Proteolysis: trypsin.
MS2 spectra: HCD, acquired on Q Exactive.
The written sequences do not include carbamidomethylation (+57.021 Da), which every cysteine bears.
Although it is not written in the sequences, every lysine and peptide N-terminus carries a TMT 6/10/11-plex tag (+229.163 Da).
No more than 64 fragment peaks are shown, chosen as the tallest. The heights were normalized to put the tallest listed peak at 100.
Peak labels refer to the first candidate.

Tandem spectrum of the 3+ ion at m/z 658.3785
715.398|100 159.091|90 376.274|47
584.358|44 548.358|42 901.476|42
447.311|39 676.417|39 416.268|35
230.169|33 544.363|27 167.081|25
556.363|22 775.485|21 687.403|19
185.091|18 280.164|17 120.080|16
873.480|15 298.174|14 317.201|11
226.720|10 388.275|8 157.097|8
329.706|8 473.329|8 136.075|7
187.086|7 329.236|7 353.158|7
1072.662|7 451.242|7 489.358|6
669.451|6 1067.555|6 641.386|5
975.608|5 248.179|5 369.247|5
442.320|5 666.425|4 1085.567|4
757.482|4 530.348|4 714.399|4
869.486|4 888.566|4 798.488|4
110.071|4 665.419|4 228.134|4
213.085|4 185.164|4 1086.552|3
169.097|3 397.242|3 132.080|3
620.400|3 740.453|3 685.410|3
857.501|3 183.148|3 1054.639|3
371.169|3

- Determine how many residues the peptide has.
  Residue count: 14.

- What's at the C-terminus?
  Lysine [K].

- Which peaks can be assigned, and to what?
  376.27 -> y1 +K | 447.31 -> y2 +A | 548.36 -> y3 +T | 676.42 -> y4 +Q | 775.49 -> y5 +V | 888.57 -> y6 +L | 975.61 -> y7 +S | 317.20 -> b1 +S | 416.27 -> b2 +V | 584.36 -> b4 +PA | 715.40 -> b5 +M | 901.48 -> b6 +W | 1085.57 -> b8 +PS | 530.35 -> y3-H2O | 329.71 -> y4-H2O^2 | 1054.64 -> y8-H2O | 1067.56 -> b8-H2O | 388.28 -> a2 | 556.36 -> a4 | 687.40 -> a5 | 873.48 -> a6 | 157.10 -> int(PS-CO) | 167.08 -> int(PS-H2O) | 169.10 -> int(PA) | 185.09 -> int(PS) | 228.13 -> int(VQ) | 280.16 -> int(PSL-H2O) | 298.17 -> int(PSL) | 353.16 -> int(WPS-H2O) | 371.17 -> int(WPS) | 397.24 -> int(PSLV) | 159.09 -> imm W | 230.17 -> tag ion

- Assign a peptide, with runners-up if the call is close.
  1. SVPAMWPSLVQTAK	very strong, 99%